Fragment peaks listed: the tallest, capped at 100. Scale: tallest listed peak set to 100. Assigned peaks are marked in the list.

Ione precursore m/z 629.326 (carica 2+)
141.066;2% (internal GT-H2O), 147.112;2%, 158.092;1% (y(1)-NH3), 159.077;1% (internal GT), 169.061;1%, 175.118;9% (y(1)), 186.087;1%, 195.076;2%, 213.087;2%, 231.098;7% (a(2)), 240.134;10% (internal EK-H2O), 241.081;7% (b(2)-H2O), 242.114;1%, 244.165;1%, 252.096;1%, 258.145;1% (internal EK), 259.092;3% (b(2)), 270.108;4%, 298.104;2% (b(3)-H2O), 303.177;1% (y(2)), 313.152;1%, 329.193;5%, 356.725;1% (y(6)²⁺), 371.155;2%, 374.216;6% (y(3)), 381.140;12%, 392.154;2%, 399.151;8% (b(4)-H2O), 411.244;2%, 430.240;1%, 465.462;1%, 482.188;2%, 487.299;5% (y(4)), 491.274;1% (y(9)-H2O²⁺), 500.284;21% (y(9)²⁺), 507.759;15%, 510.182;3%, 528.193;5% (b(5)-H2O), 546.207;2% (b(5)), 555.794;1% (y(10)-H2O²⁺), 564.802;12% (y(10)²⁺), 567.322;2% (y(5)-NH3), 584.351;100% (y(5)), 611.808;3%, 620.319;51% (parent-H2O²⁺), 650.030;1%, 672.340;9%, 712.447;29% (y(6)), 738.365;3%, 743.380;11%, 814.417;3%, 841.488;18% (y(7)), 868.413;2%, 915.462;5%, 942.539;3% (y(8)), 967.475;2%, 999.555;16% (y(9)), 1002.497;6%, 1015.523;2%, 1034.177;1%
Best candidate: EEGTEKPIAQR
How sure: 0.99
PTMs: none | Elemental formula: C52H88N16O20 | Intensity explained: 75%

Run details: The biological source of the sample is Arabidopsis thaliana. Cleaved with trypsin.